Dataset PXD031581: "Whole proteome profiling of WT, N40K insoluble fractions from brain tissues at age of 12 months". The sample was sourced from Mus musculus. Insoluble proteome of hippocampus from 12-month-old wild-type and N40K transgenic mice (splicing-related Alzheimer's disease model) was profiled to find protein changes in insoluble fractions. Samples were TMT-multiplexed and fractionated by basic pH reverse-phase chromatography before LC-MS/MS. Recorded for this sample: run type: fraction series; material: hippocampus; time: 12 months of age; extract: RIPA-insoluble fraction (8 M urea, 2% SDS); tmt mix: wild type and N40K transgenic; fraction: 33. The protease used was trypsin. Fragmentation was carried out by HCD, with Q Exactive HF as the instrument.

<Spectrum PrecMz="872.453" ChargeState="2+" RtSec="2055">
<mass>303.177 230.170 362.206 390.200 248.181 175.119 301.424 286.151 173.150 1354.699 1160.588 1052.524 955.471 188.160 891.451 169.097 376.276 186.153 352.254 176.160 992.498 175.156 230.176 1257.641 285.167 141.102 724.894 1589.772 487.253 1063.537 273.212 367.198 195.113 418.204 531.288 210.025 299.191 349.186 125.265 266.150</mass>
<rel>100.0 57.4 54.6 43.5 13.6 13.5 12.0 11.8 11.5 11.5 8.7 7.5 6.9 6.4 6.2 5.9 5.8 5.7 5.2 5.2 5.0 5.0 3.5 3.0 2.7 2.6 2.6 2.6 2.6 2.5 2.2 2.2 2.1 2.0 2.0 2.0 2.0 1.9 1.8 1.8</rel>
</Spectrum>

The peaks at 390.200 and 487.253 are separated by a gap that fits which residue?
The two peaks differ by 97.053; this matches proline (P), residue mass 97.053.

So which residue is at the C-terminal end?
Arginine, written R.

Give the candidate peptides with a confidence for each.
[+229.1629]-C[+57.0215]PPPATSSSVLDQR
Match confidence: 99%

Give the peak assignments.
y2 at 303.177, whole tag at 230.170, a1 at 362.206, b1 at 390.200, y1 at 175.119, y2-NH3 at 286.151, y13 at 1354.699, y11 at 1160.588, y8 at 891.451, internal-PA at 169.097, y9 at 992.498, y12 at 1257.641, y2-H2O at 285.167, internal-PA-CO at 141.102, b2 at 487.253, y10 at 1063.537, internal-PPAT at 367.198, internal-PP at 195.113, y3 at 418.204, y4 at 531.288, internal-PPA at 266.150

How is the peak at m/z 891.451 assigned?
m/z 891.451 represents y8, namely the last 8 residues (SSSVLDQR), charge 1+.

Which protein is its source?
Inactive tyrosine-protein kinase PRAG1 (Prag1, Q571I4), residues 587 to 600.